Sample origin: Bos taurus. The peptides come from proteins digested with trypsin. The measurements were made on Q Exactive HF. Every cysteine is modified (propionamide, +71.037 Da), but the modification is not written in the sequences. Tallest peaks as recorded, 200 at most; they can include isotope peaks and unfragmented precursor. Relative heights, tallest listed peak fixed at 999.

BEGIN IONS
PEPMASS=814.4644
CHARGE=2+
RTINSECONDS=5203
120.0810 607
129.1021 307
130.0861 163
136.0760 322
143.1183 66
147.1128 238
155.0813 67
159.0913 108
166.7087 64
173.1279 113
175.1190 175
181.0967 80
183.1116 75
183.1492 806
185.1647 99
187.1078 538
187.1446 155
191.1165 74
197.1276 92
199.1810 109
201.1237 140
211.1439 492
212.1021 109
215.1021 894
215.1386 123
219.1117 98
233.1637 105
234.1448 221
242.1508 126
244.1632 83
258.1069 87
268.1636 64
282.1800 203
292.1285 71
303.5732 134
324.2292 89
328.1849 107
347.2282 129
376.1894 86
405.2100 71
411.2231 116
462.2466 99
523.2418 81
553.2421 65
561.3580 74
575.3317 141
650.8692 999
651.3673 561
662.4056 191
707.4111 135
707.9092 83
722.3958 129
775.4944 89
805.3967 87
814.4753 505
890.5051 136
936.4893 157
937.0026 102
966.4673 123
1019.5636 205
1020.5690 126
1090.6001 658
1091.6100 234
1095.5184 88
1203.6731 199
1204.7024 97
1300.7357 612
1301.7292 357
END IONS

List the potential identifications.
DVLPLAEDITTILSK
Probability: 0.99
Runners-up: n/a

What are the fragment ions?
y1 at 147.1128, y2 at 234.1448, y3 at 347.2282, y5 at 561.3580, y6 at 662.4056, y7 at 775.4944, y8 at 890.5051, y9 at 1019.5636, y10 at 1090.6001, y11 at 1203.6731, y12 at 1300.7357, y12²⁺ at 650.8692, y13²⁺ at 707.4111, b2 at 215.1021, b3 at 328.1849, y1-H2O at 129.1021, y1-NH3 at 130.0861, a2 at 187.1078, internal LS-CO at 173.1279, internal LS-H2O at 183.1116, internal LP-CO at 183.1492, internal IT-CO at 187.1446, internal IT-H2O at 197.1276, internal LS at 201.1237, internal LP at 211.1439, internal IT at 215.1386, internal PLA at 282.1800, internal LPL at 324.2292, internal PLAE at 411.2231, y12²⁺ iso1 at 651.3673, y13²⁺ iso1 at 707.9092, y9 iso1 at 1020.5690, y10 iso1 at 1091.6100, y12 iso1 at 1301.7292

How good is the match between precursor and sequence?
Taking 814.4613 as the calculated m/z, the error equals +3.8 ppm.

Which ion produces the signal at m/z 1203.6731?
The m/z 1203.6731 peak is y11, meaning the last 11 residues (LAEDITTILSK), charge 1+.

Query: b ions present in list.
b2 and b3.